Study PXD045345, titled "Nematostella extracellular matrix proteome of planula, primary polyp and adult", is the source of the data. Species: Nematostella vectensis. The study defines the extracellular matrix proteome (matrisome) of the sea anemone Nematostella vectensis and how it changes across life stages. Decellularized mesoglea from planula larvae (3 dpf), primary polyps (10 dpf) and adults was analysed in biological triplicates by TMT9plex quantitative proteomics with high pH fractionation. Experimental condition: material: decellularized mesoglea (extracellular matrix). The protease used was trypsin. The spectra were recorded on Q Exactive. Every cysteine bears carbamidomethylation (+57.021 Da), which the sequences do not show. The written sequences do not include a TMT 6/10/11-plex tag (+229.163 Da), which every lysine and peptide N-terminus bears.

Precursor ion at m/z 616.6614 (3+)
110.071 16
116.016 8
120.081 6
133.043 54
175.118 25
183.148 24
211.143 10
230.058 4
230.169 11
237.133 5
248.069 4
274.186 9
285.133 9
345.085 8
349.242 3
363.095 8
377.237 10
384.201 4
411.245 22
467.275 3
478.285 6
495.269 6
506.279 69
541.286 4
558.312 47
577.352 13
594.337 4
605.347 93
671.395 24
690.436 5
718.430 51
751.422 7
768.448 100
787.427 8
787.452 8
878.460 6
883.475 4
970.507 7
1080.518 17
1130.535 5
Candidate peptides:
1. FEVLCSDPLFHVR (prob. 0.99)
Mods: only the fixed ones
Chemical formula: C82[13C]4H131N20[15N]O22S
Monoisotopic mass: 1846.9603 Da
Explained intensity: 96%
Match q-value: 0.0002
Observed mass: 1846.962 Da
Fragment matches: y6 768.448, b3 605.347, b2 506.279, imm(C(cam)) 133.043, b4 718.430, y4 558.312, y1 175.118, y5 671.395, int PL-CO 183.148, y3 411.245, b7 1080.518, imm(H) 110.071, a3 577.352, whole tag 230.169, int PL 211.143, b1 377.237, y2 274.186, int FH 285.133, int CSD-H2O 345.085, int CSD 363.095, y8 970.507, y6-NH3 751.422, a2 478.285, imm(F) 120.081, int PLFH 495.269, b5 878.460, int HV 237.133, a4 690.436, y9 1130.535, y7 883.475, int PLFHV 594.337, y4-NH3 541.286, int CS 248.069, int FHV 384.201, int CS-H2O 230.058, a1 349.242